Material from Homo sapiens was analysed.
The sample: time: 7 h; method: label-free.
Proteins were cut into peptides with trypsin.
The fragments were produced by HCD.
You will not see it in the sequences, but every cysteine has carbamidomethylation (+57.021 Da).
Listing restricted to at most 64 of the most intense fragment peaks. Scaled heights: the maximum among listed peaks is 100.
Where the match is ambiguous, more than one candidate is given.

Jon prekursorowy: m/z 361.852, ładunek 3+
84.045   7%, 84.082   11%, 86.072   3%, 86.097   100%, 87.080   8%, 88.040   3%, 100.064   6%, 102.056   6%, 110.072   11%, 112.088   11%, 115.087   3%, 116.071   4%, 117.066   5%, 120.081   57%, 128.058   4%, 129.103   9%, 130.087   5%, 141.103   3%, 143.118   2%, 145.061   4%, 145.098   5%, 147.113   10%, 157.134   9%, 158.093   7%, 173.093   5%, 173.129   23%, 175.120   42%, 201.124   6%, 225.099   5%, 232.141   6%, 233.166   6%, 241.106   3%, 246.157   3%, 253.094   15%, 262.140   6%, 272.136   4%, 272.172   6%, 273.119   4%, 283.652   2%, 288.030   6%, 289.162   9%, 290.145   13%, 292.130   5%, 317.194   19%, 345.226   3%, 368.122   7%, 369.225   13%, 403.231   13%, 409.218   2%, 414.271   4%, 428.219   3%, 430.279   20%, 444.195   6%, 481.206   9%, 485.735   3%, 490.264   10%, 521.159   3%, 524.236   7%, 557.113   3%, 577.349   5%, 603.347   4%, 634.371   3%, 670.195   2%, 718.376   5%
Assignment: LDHDLSLDR (confidence 99%)
Elemental formula: C45H74N14O17
Monoisotopic mass: 1082.5356 Da
Bonds covered: 8 of 8
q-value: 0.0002
From protein: DmX-like protein 2 (DMXL2, Q8TDJ6)
Organism: Homo sapiens
Precursor neutral mass: 1082.534 Da
Order taken from the database: none
Annotated peaks: 175.120 (y1), 290.145 (y2), 403.231 (y3), 490.264 (y4), 603.347 (y5), 718.376 (y6), 428.219 (y7 2+), 485.735 (y8 2+), 481.206 (b4), 241.106 (b4 2+), 158.093 (y1-NH3), 272.136 (y2-H2O), 273.119 (y2-NH3), 201.124 (a2), 368.122 (int(DHD)), 86.097 (Imm-L/I), 88.040 (Imm-D), 110.072 (Imm-H), 112.088 (Imm-R-NH3)